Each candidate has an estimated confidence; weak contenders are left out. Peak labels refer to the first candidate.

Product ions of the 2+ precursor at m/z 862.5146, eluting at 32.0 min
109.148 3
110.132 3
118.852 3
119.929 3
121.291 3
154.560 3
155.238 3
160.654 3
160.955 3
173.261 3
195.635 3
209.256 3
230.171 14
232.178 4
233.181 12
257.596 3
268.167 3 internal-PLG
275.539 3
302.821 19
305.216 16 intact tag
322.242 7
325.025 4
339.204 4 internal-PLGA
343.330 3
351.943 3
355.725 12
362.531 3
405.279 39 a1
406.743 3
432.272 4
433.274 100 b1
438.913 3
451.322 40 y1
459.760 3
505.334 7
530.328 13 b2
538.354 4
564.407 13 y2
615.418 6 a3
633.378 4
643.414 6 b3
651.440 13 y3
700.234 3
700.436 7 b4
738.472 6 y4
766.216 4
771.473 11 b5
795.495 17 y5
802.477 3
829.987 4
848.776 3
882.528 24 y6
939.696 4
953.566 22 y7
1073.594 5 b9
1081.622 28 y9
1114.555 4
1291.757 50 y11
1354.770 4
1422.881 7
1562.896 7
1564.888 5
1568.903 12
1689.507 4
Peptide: (+304.21)-QPLGAASGSSLK(+304.21)
Chance of being right: 90%
Mods: a TMTpro tag on the N-terminus and a TMTpro tag on K12
Formula: C63[13C]14H132N16[15N]4O23
Theoretical neutral mass: 1723.0125 Da
Mass error: +1.2 ppm
Neutral mass: 1723.015 Da
Order taken from the database: none

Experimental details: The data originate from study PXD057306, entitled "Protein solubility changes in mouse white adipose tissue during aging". The sample originates from Mus musculus. Sample details: run type: fraction series; material: white adipose tissue; fraction: basic pH reverse phase fraction 34. Enzyme used for proteolysis: trypsin. Instrument used: Q Exactive HF. Fragmentation used: HCD.